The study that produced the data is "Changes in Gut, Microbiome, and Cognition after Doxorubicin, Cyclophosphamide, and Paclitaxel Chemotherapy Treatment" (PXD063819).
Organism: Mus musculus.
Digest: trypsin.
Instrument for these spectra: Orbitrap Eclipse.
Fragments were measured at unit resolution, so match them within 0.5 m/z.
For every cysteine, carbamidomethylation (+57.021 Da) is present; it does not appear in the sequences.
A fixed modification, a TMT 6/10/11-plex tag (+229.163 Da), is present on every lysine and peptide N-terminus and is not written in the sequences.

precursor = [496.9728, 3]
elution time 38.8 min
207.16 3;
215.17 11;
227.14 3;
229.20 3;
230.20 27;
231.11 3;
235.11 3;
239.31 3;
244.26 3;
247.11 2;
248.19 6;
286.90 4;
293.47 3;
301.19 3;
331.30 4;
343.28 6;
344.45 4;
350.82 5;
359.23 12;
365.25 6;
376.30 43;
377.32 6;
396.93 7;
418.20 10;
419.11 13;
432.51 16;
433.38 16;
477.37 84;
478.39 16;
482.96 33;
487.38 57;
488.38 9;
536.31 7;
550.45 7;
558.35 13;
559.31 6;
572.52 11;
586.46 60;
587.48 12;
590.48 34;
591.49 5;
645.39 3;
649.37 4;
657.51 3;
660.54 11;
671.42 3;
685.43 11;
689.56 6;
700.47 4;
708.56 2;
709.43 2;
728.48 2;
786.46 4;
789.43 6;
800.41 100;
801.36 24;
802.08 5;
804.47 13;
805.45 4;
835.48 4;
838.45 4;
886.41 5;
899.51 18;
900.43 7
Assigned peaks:
m/z 331.30: a1
m/z 343.28: b4(2+)
m/z 359.23: b1
m/z 376.30: y1
m/z 377.32: y1 M+1
m/z 477.37: y2
m/z 478.39: y2 M+1
m/z 487.38: b2
m/z 488.38: b2 M+1
m/z 558.35: a3
m/z 586.46: b3
m/z 587.48: b3 M+1
m/z 590.48: y3
m/z 591.49: y3 M+1
m/z 685.43: b4
m/z 689.56: y4
m/z 800.41: b5
m/z 801.36: b5 M+1
m/z 804.47: y5
m/z 805.45: y5 M+1
m/z 899.51: b6
m/z 900.43: b6 M+1
Proposed peptides:
#1 EQVVDVLTK (99%)
Modified residues: only the fixed ones
Error: +0.1 ppm
Share of listed intensity explained: 66%
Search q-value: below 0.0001
Measured neutral mass: 1487.897 Da